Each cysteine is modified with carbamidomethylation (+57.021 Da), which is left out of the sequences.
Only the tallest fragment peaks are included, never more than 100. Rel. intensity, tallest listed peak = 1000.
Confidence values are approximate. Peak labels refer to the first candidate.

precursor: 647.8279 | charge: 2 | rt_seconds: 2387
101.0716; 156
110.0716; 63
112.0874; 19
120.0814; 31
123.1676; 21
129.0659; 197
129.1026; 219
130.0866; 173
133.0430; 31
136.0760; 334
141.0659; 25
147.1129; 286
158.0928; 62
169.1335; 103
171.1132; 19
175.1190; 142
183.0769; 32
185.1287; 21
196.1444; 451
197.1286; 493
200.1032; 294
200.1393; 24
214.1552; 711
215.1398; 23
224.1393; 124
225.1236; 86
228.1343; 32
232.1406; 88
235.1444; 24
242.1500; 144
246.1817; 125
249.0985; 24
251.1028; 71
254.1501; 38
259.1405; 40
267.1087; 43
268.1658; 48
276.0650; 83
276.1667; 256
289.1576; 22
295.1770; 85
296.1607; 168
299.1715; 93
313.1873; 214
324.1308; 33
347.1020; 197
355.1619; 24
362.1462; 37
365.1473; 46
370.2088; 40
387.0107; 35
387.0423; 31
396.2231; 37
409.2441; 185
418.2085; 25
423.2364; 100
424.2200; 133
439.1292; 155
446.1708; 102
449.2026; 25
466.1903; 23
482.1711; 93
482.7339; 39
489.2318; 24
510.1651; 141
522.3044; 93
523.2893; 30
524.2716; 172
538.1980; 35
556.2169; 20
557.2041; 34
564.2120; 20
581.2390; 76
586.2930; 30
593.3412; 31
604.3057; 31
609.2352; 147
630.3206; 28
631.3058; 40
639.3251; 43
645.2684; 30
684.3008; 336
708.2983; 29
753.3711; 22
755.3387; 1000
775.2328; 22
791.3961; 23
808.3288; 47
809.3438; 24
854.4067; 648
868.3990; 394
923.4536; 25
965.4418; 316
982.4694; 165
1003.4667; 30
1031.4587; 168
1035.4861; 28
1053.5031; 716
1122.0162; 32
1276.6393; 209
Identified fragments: 755.3387 = y6+, 1053.5031 = y9+, 214.1552 = a2+, 854.4067 = y7+, 868.3990 = b8-H2O+, 684.3008 = y5+, 136.0760 = imm(Y), 965.4418 = y8-NH3+, 200.1032 = internal AQ, 147.1129 = y1+, 129.1026 = y1-H2O+, 313.1873 = b3+, 347.1020 = internal ACD, 409.2441 = y3+, 130.0866 = y1-NH3+, 524.2716 = y4+, 1031.4587 = b9-H2O+, 296.1607 = b3-NH3+, 982.4694 = y8+, 101.0716 = a1+, 439.1292 = internal CDY, 242.1500 = b2+, 510.1651 = internal ACDY, 424.2200 = b4-NH3+, 246.1817 = y2+, 224.1393 = b2-H2O+, 446.1708 = internal VACD, 423.2364 = b4-H2O+, 522.3044 = b5-H2O+, 299.1715 = internal AQV, 225.1236 = b2-NH3+, 295.1770 = b3-H2O+, 276.0650 = internal CD, 370.2088 = internal AQVA, 482.7339 = y8-H2O++, 538.1980 = internal CDYV, 228.1343 = internal QV, 593.3412 = b6-H2O+, 133.0430 = imm(C(cam)), 523.2893 = b5-NH3+, 1035.4861 = y9-H2O+, 200.1393 = internal QV-CO, 753.3711 = b7-H2O+, 185.1287 = internal IA, 171.1132 = internal VA
What it could be:
1) QIAQVACDYVK [very high]
Modifications: only the fixed ones
Chemical formula: C56H91N15O18S
Calculated mass: 1293.6387 Da
Explained intensity: 70%
Cleavages seen: 9 of 10
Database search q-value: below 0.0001

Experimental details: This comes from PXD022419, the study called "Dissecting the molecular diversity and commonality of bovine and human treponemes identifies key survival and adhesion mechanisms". Proteolysis was carried out with trypsin. Measured on Q Exactive.